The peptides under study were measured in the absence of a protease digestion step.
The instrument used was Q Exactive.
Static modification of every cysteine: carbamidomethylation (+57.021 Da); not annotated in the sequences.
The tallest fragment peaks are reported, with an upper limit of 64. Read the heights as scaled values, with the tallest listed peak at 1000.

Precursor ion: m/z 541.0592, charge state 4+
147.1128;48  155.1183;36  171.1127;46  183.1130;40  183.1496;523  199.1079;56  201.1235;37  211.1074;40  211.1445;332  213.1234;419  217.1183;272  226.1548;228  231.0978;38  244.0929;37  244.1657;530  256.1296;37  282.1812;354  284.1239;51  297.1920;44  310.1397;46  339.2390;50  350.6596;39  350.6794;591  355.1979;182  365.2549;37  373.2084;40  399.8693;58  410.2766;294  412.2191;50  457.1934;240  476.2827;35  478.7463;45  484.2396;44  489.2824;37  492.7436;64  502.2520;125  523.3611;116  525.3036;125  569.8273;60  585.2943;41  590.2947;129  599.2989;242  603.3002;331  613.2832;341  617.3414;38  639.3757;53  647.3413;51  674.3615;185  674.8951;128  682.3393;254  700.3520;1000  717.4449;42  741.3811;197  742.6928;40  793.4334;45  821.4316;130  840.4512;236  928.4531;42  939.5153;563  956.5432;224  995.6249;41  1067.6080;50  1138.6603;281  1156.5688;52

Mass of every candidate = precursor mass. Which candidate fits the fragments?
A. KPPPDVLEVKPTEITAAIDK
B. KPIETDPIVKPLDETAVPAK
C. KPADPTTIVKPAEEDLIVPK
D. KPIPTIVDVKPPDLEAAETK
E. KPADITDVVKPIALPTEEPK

Final answer: E, KPADITDVVKPIALPTEEPK. Matching the b and y ions to the spectrum gives 2 for A, 3 for B, 5 for C, 3 for D and 17 for E.

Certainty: 99%
Identified fragments:
147.1128  y1
171.1127  int. PT-CO
183.1496  int. PI-CO
199.1079  int. PT
211.1445  int. PI
226.1548  b2
231.0978  int. TE
244.1657  y2
282.1812  int. PIA
284.1239  int. PAD
297.1920  b3
339.2390  int. KPI
350.6794  y6++
355.1979  y3-H2O
373.2084  y3
410.2766  int. KPIA
412.2191  b4
457.1934  int. PTEE
484.2396  y4-H2O
502.2520  y4
525.3036  b5
585.2943  y5-H2O
603.3002  y5
613.2832  int. PADITD
639.3757  b12++
674.8951  b13++
682.3393  y6-H2O
700.3520  y6
741.3811  b7
840.4512  b8
939.5153  b9
1067.6080  b10